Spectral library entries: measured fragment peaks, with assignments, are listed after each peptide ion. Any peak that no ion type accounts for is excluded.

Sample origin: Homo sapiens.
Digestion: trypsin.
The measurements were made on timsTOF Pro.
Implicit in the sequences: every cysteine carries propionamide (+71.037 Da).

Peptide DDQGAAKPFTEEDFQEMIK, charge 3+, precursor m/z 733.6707
1) Mz: 341.109 | I: 17 | assignment: b3-H2O
2) Mz: 359.119 | I: 42 | assignment: b3
3) Mz: 416.142 | I: 51 | assignment: b4
4) Mz: 470.149 | I: 24 | assignment: b5-NH3
5) Mz: 487.183 | I: 27 | assignment: b5
6) Mz: 520.281 | I: 19 | assignment: y4
7) Mz: 558.212 | I: 16 | assignment: b6
8) Mz: 631.311 | I: 27 | assignment: y5-NH3
9) Mz: 648.340 | I: 58 | assignment: y5
10) Mz: 656.984 | I: 17 | assignment: y17³⁺
11) Mz: 727.668 | I: 23 | assignment: precursor-H2O³⁺
12) Mz: 748.332 | I: 17 | assignment: y12-H2O²⁺
13) Mz: 757.345 | I: 41 | assignment: y12²⁺
14) Mz: 795.402 | I: 40 | assignment: y6
15) Mz: 856.917 | I: 20 | assignment: y14²⁺
16) Mz: 892.435 | I: 23 | assignment: y15²⁺
17) Mz: 910.432 | I: 65 | assignment: y7
18) Mz: 912.434 | I: 16 | assignment: b9-H2O
19) Mz: 913.437 | I: 19 | assignment: b9-H2O iso1
20) Mz: 914.435 | I: 20 | assignment: b9-H2O iso2
21) Mz: 920.945 | I: 100 | assignment: y16²⁺
22) Mz: 976.467 | I: 28 | assignment: y17-NH3²⁺
23) Mz: 1039.471 | I: 25 | assignment: y8
24) Mz: 1040.466 | I: 25 | assignment: y8 iso1
25) Mz: 1168.516 | I: 38 | assignment: y9
Match confidence: 99%

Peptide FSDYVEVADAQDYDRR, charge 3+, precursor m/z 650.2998
1) Mz: 217.098 | I: 12 | assignment: b2-H2O
2) Mz: 331.220 | I: 11 | assignment: y2
3) Mz: 332.124 | I: 13 | assignment: b3-H2O
4) Mz: 350.132 | I: 15 | assignment: b3
5) Mz: 462.220 | I: 89 | assignment: y7²⁺
6) Mz: 546.244 | I: 14 | assignment: y9-H2O²⁺
7) Mz: 555.245 | I: 11 | assignment: y9²⁺
8) Mz: 591.301 | I: 14 | assignment: y4-H2O
9) Mz: 604.784 | I: 36 | assignment: y10²⁺
10) Mz: 609.307 | I: 24 | assignment: y4
11) Mz: 660.793 | I: 11 | assignment: y11-NH3²⁺
12) Mz: 669.305 | I: 67 | assignment: y11²⁺
13) Mz: 718.843 | I: 100 | assignment: y12²⁺
14) Mz: 800.374 | I: 29 | assignment: y13²⁺
15) Mz: 800.877 | I: 37 | assignment: y13²⁺ iso1
16) Mz: 857.887 | I: 62 | assignment: y14²⁺
17) Mz: 901.398 | I: 77 | assignment: y15²⁺
18) Mz: 906.405 | I: 11 | assignment: y7-NH3
19) Mz: 923.440 | I: 11 | assignment: y7
20) Mz: 1021.431 | I: 10 | assignment: y8-NH3
21) Mz: 1092.470 | I: 10 | assignment: y9-NH3
Match confidence: 99%

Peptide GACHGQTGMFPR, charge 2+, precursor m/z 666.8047
1) Mz: 272.174 | I: 16 | assignment: y2
2) Mz: 285.105 | I: 7 | assignment: b3-H2O
3) Mz: 303.115 | I: 6 | assignment: b3
4) Mz: 392.169 | I: 5 | assignment: b8²⁺
5) Mz: 412.179 | I: 25 | assignment: a4
6) Mz: 440.169 | I: 13 | assignment: b4
7) Mz: 497.191 | I: 7 | assignment: b5
8) Mz: 515.751 | I: 64 | assignment: y9²⁺
9) Mz: 594.261 | I: 15 | assignment: y10-NH3²⁺
10) Mz: 602.772 | I: 33 | assignment: y10²⁺
11) Mz: 607.309 | I: 35 | assignment: y5
12) Mz: 625.251 | I: 8 | assignment: b6
13) Mz: 657.798 | I: 14 | assignment: precursor-H2O²⁺
14) Mz: 708.354 | I: 26 | assignment: y6
15) Mz: 726.301 | I: 6 | assignment: b7
16) Mz: 765.314 | I: 8 | assignment: b8-H2O
17) Mz: 836.408 | I: 19 | assignment: y7
18) Mz: 876.407 | I: 6 | assignment: y8-NH3
19) Mz: 893.430 | I: 100 | assignment: y8
20) Mz: 914.364 | I: 6 | assignment: b9
21) Mz: 1030.488 | I: 33 | assignment: y9
Match confidence: 99%